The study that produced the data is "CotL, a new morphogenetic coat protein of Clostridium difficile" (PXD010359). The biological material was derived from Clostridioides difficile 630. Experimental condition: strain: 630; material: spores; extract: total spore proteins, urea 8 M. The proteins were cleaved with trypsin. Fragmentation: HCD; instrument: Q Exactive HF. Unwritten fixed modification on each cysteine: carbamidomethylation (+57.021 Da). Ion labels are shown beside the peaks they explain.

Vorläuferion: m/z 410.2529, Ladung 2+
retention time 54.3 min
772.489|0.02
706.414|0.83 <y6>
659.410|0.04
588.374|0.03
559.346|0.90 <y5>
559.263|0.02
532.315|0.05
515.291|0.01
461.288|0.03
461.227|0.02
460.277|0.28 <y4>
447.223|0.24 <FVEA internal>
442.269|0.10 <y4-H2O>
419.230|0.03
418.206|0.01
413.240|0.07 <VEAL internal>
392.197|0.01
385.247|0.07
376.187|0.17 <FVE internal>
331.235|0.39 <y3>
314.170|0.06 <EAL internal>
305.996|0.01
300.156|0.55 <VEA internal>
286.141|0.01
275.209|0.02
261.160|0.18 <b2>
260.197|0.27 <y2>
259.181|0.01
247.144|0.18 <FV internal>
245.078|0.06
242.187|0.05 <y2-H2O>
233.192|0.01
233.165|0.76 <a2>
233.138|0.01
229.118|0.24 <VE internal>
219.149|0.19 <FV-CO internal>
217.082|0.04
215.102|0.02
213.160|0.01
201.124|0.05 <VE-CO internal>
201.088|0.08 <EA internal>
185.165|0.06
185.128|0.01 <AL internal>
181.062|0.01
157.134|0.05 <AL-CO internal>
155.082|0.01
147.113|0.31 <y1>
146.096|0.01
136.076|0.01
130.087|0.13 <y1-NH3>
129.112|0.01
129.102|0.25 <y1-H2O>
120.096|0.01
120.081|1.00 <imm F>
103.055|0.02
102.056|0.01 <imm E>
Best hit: IFVEALK, confident
Mods: none | Molecular formula: C40H66N8O10 | Calculated monoisotopic mass: 818.4902 Da | Bonds covered: 6 of 6 | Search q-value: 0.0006 | Taxon: Clostridioides difficile | Precursor neutral mass: 818.491 Da